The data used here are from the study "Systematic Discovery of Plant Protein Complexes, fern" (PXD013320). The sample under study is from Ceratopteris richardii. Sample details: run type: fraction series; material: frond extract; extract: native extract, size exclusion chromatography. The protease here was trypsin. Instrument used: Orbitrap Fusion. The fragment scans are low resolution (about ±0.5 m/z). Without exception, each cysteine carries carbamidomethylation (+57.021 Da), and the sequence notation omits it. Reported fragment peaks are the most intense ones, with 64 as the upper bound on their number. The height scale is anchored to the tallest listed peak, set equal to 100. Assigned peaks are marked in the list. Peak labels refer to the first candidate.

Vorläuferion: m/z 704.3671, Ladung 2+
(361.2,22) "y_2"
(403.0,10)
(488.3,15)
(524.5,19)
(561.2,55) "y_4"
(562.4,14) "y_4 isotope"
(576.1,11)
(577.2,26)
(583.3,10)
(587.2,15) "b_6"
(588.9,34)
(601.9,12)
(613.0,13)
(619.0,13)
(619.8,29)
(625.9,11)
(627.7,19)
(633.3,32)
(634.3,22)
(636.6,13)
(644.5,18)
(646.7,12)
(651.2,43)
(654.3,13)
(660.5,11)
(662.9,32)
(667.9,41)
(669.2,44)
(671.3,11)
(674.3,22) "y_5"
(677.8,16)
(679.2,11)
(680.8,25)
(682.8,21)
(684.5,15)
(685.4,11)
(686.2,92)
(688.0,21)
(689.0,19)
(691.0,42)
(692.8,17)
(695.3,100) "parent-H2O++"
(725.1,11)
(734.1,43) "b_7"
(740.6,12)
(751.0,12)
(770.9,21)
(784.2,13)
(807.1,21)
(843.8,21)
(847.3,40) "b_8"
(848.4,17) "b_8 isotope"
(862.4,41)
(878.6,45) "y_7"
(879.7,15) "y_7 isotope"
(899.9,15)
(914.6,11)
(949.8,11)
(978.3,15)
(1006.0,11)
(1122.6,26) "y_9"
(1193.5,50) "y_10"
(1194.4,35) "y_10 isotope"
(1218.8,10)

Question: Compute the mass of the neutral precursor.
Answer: The value is 1406.720 Da, the product of (m/z − 1.00728) and 2.

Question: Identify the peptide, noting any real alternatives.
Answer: TIADEGFISLWR, 0.99

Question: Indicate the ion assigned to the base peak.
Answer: The ion parent-H2O++ gives the peak at m/z 695.3; it corresponds to the whole peptide after loss of water.

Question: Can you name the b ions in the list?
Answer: b6, b7 and b8.